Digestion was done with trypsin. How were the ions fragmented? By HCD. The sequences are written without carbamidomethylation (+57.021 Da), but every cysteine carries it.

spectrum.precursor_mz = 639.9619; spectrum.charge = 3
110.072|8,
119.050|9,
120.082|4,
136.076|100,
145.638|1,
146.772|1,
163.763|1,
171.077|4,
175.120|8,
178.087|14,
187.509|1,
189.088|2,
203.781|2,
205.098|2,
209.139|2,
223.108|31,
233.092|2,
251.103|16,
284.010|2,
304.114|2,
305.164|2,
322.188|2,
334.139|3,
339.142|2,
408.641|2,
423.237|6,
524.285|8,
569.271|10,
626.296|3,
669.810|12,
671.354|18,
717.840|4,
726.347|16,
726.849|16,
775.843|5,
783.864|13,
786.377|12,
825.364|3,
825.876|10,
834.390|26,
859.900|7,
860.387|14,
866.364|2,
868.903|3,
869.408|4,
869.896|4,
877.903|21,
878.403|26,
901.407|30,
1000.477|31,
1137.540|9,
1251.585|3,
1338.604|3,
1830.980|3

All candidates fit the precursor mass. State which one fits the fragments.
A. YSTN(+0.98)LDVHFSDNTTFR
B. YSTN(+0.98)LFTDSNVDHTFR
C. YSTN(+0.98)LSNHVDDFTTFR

Option: C; peptide: YSTN(+0.98)LSNHVDDFTTFR.

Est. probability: 99%
Fragment matches:
ion	m/z
Y immonium	136.076
y8	1000.477
a2	223.108
y7	901.407
y15^2+ M+1	878.403
y14^2+	834.390
y15^2+	877.903
y5	671.354
y12^2+ M+1	726.849
b2	251.103
y12^2+	726.347
y13^2+	783.864
y6	786.377
y11^2+	669.810
y14-NH3^2+	825.876
y9^2+	569.271
y9	1137.540
y1	175.120
H immonium	110.072
y4	524.285
y3	423.237
F immonium	120.082
y15-H2O^2+ M+1	869.408
int(ST-H2O)	171.077
y12-NH3^2+	717.840
y10^2+	626.296
b3-H2O	334.139
y10	1251.585
y15-H2O^2+	868.903
y11	1338.604
int(STN(+0.98))	304.114
b2-H2O	233.092
int(SNH)	339.142
y2-NH3	305.164
int(ST)	189.088
y2	322.188